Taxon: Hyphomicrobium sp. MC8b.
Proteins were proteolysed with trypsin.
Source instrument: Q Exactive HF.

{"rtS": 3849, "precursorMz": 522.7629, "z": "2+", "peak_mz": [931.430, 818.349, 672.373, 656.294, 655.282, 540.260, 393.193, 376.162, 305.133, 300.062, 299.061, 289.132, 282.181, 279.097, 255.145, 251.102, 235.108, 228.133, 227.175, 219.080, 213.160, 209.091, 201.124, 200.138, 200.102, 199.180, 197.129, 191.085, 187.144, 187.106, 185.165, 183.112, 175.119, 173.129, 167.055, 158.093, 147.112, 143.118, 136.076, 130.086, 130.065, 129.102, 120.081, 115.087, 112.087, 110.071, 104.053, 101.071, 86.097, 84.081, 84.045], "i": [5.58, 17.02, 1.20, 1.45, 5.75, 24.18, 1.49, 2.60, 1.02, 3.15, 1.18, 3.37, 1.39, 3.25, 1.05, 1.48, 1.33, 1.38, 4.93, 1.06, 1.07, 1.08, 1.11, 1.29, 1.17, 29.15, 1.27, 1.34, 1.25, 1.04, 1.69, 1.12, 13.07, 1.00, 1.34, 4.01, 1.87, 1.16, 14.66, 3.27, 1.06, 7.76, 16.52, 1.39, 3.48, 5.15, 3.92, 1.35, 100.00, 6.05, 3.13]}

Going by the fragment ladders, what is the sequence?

Taking the precursor at m/z 522.7629 with its charge of 2+, we get a neutral mass of 1043.511 Da.

y series, C-terminal end first, starting from the mass of water plus a proton (19.018):
y1 175.119: +156.101 = R
y3 393.193: +218.074 = a mass that would fit A + M(+15.99), or M + S
y4 540.260: +147.067 = F
y5 655.282: +115.022 = D
y6 818.349: +163.067 = Y
y7 931.430: +113.081 = L/I
Intact peptide (MH+) less the final y ion: 113.09 = L/I

Combined: LLYDF<218.074>R. These steps give only the mass of each gap. Mass does not tell L from I, so L stands for either.

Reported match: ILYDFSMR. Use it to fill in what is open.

The gap of 218.074 is SM, calculated 218.073.
The peptide's calculated mass is 1043.511 Da.

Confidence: 99%
Annotated peaks: [(175.119, "y1 +R"), (393.193, "y3 +SM"), (540.260, "y4 +F"), (655.282, "y5 +D"), (818.349, "y6 +Y"), (931.430, "y7 +L"), (227.175, "b2 +IL"), (158.093, "y1-NH3"), (289.132, "y2-NH3"), (376.162, "y3-NH3"), (199.180, "a2"), (191.085, "internal SM-CO"), (219.080, "internal SM"), (235.108, "internal FS"), (251.102, "internal YD-CO"), (279.097, "internal YD"), (86.097, "immonium L/I"), (104.053, "immonium M"), (112.087, "immonium R-NH3"), (120.081, "immonium F"), (136.076, "immonium Y")]